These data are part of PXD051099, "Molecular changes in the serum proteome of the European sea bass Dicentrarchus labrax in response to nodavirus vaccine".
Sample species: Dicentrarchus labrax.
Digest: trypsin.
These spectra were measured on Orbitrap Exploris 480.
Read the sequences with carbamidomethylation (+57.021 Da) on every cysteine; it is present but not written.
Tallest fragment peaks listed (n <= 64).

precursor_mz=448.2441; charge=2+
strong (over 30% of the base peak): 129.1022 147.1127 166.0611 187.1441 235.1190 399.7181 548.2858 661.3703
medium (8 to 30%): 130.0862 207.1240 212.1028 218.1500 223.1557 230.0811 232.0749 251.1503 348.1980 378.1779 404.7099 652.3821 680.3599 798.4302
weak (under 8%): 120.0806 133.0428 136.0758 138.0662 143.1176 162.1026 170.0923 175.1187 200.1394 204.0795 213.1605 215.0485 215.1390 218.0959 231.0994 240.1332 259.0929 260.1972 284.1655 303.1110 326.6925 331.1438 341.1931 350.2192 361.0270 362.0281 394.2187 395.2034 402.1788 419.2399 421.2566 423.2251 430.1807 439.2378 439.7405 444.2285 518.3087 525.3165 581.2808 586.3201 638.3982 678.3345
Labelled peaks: y1 = 147.1127, y2 = 218.1500, y3 = 378.1779, y5 = 548.2858, y6 = 661.3703, y7 = 798.4302, y7²⁺ = 399.7181, b2 = 235.1190, b5 = 518.3087, b6 = 678.3345, y1-H2O = 129.1022, y1-NH3 = 130.0862, y2-H2O = 200.1394, a2 = 207.1240, precursor-H2O²⁺ = 439.2378, AC-CO internal = 204.0795, LV internal = 213.1605, HL-CO internal = 223.1557, AC internal = 232.0749, HL internal = 251.1503, ACA internal = 303.1110, VAC internal = 331.1438, HLV internal = 350.2192, VACA internal = 402.1788, HLVA internal = 421.2566, LVAC internal = 444.2285, imm(C(cam)) = 133.0428
Candidate: PHLVACAK (confidence 98%)
Molecular formula: C39H66N12O10S
Precursor error: -1.0 ppm
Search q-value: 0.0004
Termini: one end was not made by the enzyme
Residues whose order the peaks leave open: V4-A5